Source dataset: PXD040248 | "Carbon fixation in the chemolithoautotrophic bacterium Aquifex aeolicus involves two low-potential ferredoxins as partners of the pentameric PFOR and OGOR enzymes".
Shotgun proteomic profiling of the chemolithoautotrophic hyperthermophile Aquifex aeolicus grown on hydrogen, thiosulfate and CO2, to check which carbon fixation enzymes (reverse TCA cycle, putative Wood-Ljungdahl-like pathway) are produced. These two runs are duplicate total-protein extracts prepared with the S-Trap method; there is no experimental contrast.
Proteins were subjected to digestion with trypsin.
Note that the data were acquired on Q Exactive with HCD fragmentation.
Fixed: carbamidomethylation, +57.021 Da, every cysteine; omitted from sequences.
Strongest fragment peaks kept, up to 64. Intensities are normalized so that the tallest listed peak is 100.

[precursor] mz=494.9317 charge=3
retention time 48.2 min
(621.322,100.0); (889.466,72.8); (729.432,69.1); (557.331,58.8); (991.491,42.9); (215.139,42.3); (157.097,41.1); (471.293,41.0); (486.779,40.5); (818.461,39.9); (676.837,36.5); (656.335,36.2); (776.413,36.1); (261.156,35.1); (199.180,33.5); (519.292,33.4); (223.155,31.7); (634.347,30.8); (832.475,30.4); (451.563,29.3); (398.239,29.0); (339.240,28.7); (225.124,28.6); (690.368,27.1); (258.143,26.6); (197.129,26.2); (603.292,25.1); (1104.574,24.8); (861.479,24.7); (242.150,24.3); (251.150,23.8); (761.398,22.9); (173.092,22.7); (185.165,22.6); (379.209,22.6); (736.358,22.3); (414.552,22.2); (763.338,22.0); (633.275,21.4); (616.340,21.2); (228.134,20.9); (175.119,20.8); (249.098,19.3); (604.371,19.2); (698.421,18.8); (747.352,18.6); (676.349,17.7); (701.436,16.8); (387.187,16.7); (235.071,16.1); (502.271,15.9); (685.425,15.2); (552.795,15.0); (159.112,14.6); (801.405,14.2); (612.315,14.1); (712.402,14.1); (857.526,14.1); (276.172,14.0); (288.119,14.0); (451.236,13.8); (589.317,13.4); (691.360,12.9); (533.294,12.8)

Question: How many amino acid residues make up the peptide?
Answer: Its length is 12 residues.

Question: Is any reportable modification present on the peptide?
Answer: Nope.

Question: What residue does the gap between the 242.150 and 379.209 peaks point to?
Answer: Measured gap 137.059 versus residue mass 137.059: a match to histidine (H).

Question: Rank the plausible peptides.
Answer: IQHIDELTKEEK
Assignment confidence: very strong

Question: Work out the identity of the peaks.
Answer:
mz,ion
533.294,y4
634.347,y5
991.491,y8
1104.574,y9
552.795,y9(2+)
621.322,y10(2+)
414.552,y10(3+)
242.150,b2
379.209,b3
736.358,b6
258.143,y2-H2O
387.187,y3-H2O
616.340,y5-H2O
612.315,y10-H2O(2+)
676.349,y11-H2O(2+)
676.837,y11-NH3(2+)
225.124,b2-NH3
589.317,b5-H2O
Likely co-fragmented peptide: KYNLPLKN, 2+, precursor 495.29. Ions: y2 261.156, y4 471.293, b4 519.292, y6 698.421, b6 729.432, b7 857.526, y7 861.479